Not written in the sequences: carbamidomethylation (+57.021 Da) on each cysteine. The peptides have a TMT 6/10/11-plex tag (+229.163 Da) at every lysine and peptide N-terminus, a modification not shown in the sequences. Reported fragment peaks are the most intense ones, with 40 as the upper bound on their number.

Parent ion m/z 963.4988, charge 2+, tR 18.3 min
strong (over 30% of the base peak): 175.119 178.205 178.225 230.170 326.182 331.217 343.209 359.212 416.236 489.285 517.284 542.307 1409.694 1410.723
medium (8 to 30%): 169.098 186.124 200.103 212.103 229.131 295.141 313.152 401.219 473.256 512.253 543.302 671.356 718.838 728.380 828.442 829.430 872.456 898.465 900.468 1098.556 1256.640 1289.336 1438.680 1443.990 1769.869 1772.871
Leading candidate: EGTPGGTAQAGVEAQPAR
Reliability: very strong, 99%
Formula: C77[13C]4H133N24[15N]O29
Mass error: +1.3 ppm
Matched intensity: 65%
Cleavages seen: 11 of 17
Protein's organism: Mus musculus
Neutral mass: 1924.983 Da
Residues the ladder does not order: P4-G5, A10-E13, A14-Q15, P16-A17
Assignments:
internal PA: 169.098
y1: 175.119
internal AQ: 200.103
internal PGG: 212.103
y2-NH3: 229.131
tag ion: 230.170
internal GTPG: 313.152
y3-NH3: 326.182
a1: 331.217
y3: 343.209
b1: 359.212
b2: 416.236
a3: 489.285
b3: 517.284
y5: 542.307
b5: 671.356
b6: 728.380
b7: 829.430
y9: 898.465
b8: 900.468
y15: 1409.694
b14-NH3: 1438.680

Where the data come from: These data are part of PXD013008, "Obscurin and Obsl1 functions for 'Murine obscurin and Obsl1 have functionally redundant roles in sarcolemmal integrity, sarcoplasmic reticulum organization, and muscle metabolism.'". Organism of origin: Mus musculus. Recorded for this sample: run type: fraction series; material: tibialis anterior muscle. Digest: trypsin. Note that the data were acquired on LTQ Orbitrap Elite with HCD fragmentation.